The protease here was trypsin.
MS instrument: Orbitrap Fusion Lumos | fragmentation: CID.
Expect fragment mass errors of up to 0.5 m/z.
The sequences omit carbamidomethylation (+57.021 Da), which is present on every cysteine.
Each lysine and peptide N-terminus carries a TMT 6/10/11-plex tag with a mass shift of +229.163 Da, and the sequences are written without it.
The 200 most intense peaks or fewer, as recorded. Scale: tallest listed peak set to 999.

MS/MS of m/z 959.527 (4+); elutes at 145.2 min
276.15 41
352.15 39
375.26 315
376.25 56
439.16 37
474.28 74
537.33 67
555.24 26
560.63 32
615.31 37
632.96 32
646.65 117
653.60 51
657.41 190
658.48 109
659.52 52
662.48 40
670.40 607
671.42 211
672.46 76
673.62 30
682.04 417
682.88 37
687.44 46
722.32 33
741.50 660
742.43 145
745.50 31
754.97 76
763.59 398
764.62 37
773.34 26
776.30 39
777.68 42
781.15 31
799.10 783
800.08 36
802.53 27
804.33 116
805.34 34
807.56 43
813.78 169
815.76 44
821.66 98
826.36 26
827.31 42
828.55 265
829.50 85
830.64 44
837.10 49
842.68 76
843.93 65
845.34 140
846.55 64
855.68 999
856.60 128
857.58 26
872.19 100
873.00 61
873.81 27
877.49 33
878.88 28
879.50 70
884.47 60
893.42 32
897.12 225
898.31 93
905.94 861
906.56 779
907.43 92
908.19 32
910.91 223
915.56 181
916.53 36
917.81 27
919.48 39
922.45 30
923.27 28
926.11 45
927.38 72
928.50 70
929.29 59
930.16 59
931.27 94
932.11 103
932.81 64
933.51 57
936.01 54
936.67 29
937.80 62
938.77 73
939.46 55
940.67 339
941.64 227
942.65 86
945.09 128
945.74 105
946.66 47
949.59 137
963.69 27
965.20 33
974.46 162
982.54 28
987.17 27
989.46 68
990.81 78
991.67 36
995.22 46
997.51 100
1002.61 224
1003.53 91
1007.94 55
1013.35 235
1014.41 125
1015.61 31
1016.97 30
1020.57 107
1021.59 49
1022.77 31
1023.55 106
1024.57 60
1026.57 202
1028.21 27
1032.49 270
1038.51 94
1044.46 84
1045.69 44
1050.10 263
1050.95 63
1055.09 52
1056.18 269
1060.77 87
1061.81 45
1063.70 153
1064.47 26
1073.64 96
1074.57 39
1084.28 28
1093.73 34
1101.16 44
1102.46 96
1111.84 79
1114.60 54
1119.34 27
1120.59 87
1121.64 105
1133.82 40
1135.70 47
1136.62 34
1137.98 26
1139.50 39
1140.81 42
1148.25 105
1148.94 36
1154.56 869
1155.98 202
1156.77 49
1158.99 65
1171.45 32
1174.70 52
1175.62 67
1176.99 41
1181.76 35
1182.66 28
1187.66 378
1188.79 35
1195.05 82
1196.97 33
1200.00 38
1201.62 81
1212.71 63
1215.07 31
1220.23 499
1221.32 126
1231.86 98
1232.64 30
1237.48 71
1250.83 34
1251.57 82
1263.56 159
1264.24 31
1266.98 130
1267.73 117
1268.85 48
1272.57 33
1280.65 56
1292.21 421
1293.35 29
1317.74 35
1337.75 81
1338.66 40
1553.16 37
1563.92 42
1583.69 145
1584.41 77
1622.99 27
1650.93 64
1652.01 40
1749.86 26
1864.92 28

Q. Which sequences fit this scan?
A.
  HAVPTNSLAGNAYALTSPLQLLATQASSSAPVVVTR | 99%

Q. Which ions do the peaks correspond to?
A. y2 at 276.15, y3 at 375.26, y4 at 474.28, y6 at 670.40, y7 at 741.50, y8 at 828.55, y9 at 915.56, y10 at 1002.61, y11 at 1073.64, y12 at 1201.62, y20++ at 1013.35, y21++ at 1063.70, y23++ at 1155.98, b3 at 537.33, b11++ at 646.65, b12++ at 682.04, b13++ at 763.59, b14++ at 799.10, b15++ at 855.68, b16++ at 905.94, b17++ at 949.59, b22++ at 1231.86, b24++ at 1317.74, b30++ at 1583.69, b7-NH3 at 919.48, b9 or y22++ at 1120.59, y3 M+1 at 376.25, y6 M+1 at 671.42, y7 M+1 at 742.43, y8 M+1 at 829.50, y9 M+1 at 916.53, y10 M+1 at 1003.53, y11 M+1 at 1074.57

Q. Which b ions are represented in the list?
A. b3, b11, b12, b13, b14, b15, b16, b17, b22, b24 and b30.